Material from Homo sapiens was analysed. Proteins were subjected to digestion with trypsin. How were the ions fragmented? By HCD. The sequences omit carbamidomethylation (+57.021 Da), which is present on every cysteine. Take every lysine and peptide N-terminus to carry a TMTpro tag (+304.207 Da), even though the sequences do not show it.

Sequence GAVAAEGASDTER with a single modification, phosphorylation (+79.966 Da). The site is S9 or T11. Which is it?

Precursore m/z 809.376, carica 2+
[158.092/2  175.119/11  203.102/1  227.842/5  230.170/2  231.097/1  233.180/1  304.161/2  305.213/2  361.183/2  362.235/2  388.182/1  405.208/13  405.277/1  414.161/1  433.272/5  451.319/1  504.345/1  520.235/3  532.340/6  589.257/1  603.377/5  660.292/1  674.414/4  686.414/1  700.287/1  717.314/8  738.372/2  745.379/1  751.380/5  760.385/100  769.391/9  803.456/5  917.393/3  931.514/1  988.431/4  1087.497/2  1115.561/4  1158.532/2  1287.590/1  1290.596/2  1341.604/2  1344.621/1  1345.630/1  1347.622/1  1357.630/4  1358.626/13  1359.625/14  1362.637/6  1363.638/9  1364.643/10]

Localization to S9 is in line with y3 at 405.208 and y4 at 520.235; localization to T11 is not. Modified at S9: GAVAAEGAS(+79.97)DTER.

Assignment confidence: 99%
Labelled peaks: y1-NH3 at 158.092, y1 at 175.119, int. TE-CO at 203.102, int. TE at 231.097, y2 at 304.161, cleaved tag at 305.213, b1 at 362.235, y3-NH3 at 388.182, y3 at 405.208, a2 at 405.277, b2 at 433.272, a3 at 504.345, y4 at 520.235, b3 at 532.340, y5-H3PO4 at 589.257, b4 at 603.377, y6-H3PO4 at 660.292, b5 at 674.414, y7-H3PO4 at 717.314, prec-H3PO4++ at 760.385, b6 at 803.456, y9-H3PO4 at 917.393, b8 at 931.514, y10-H3PO4 at 988.431, y11-H3PO4 at 1087.497, b10-H3PO4 at 1115.561, y12-H3PO4 at 1158.532